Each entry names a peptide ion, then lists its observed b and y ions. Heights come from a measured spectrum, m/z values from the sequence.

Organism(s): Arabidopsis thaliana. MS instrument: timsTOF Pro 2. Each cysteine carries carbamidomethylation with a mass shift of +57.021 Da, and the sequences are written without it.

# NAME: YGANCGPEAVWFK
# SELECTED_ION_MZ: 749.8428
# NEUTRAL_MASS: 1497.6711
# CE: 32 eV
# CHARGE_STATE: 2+
# mass	intensity	Annotation
294.181	100	y2
406.172	74	b4
480.261	56	y3
566.203	24	b5
650.366	45	y5
933.483	68	y8
1093.514	41	y9
1207.556	54	y10
1352.573	60	b12

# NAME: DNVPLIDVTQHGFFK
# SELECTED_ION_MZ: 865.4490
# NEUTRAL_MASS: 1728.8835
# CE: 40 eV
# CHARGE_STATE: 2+
# mass	intensity	Annotation
230.077	47	b2
294.181	44	y2
329.146	32	b3
498.271	22	y4
539.282	44	b5
635.330	9	y5
652.366	46	b6
763.389	62	y6
767.393	24	b7
864.436	27	y7
866.462	100	b8
967.509	13	b9
1078.532	20	y9
1191.616	26	y10
1289.648	29	b12
1304.700	34	y11
1401.753	36	y12

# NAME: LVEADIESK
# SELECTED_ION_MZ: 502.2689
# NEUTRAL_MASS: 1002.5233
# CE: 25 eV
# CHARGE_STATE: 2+
# mass	intensity	Annotation
213.160	28	b2
476.271	21	y4
591.298	21	y5
662.336	14	y6
791.378	100	y7
890.447	26	y8

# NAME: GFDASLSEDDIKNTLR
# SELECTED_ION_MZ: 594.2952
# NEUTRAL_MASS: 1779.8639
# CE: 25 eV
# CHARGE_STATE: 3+
# mass	intensity	Annotation
320.124	51	b3
478.193	28	b5
591.277	12	b6
595.804	100	y10(2+)
631.389	47	y5
652.346	74	y11(2+)
695.862	54	y12(2+)
731.381	82	y13(2+)
788.894	80	y14(2+)
859.500	37	y7
974.527	42	y8
1103.569	31	y9
1190.601	9	y10

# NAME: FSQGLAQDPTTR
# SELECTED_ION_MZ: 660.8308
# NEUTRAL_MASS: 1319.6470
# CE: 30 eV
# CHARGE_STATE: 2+
# mass	intensity	Annotation
363.166	68	b3
474.267	66	y4
533.272	100	b5
589.294	70	y5
604.309	23	b6
717.353	74	y6
732.367	83	b7
788.390	93	y7
847.394	44	b8
901.474	15	y8
958.495	86	y9
1086.554	48	y10
1146.543	44	b11
1173.586	47	y11

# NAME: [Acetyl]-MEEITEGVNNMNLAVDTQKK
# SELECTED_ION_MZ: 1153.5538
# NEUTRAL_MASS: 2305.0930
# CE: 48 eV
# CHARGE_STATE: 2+
# mass	intensity	Annotation
432.144	78	b3
545.228	39	b4
619.341	98	y5
646.275	59	b5
902.531	61	y8
931.408	36	b8
1159.494	68	b10
1531.790	100	y14

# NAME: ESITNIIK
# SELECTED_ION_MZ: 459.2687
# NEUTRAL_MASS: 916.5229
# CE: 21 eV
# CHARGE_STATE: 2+
# mass	intensity	Annotation
260.197	100	y2
487.324	96	y4
588.372	67	y5
701.456	36	y6
771.425	87	b7
788.488	35	y7

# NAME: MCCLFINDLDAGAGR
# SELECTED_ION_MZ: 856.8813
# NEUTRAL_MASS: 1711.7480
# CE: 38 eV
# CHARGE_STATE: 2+
# mass	intensity	Annotation
292.078	57	b2
431.236	68	y5
452.109	45	b3
546.263	58	y6
565.193	74	b4
659.347	82	y7
712.262	44	b5
774.374	33	y8
825.346	62	b6
888.417	25	y9
1001.501	100	y10
1148.569	47	y11
1421.684	14	y13

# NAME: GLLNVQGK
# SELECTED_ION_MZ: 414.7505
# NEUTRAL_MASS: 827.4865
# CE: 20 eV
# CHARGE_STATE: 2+
# mass	intensity	Annotation
284.197	59	b3
332.193	50	y3
398.240	26	b4
431.261	47	y4
545.304	28	y5
658.388	100	y6

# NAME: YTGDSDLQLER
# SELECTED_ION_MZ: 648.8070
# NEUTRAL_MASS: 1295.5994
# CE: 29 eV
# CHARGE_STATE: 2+
# mass	intensity	Annotation
545.304	55	y4
658.388	77	y5
773.415	13	y6
860.447	58	y7
1032.496	100	y9
1133.543	51	y10

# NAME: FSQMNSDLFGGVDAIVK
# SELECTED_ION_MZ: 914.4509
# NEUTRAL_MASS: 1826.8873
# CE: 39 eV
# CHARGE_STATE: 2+
# mass	intensity	Annotation
246.181	86	y2
359.265	75	y3
363.166	81	b3
545.329	57	y5
695.282	50	b6
701.419	67	y7
758.441	32	y8
810.309	90	b7
905.509	100	y9
1018.593	49	y10
1133.620	24	y11
1220.652	6	y12
1283.573	59	b12
1334.695	34	y13
1465.736	29	y14
1469.637	17	b14

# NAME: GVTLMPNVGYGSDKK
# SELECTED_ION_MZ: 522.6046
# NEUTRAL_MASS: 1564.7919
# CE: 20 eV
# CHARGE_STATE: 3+
# mass	intensity	Annotation
502.269	34	b5
532.772	77	y10(2+)
534.288	73	y5
598.292	100	y11(2+)
654.834	62	y12(2+)
697.352	27	y6
705.358	86	y13(2+)
710.350	83	b14(2+)
754.373	86	y7
967.484	17	y9
1064.537	40	y10

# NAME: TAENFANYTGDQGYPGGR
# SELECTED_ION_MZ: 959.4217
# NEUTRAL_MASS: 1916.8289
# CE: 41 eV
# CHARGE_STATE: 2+
# mass	intensity	Annotation
386.215	100	y4
416.178	21	b4
549.278	9	y5
563.246	30	b5
606.299	24	y6
634.283	38	b6
734.358	5	y7
748.326	13	b7
849.385	8	y8
906.406	18	y9
911.389	27	b8
1007.454	26	y10
1012.437	22	b9
1170.517	15	y11
1184.485	21	b11
1284.560	16	y12
1312.544	8	b12
1355.597	19	y13
1502.666	16	y14
1532.629	21	b14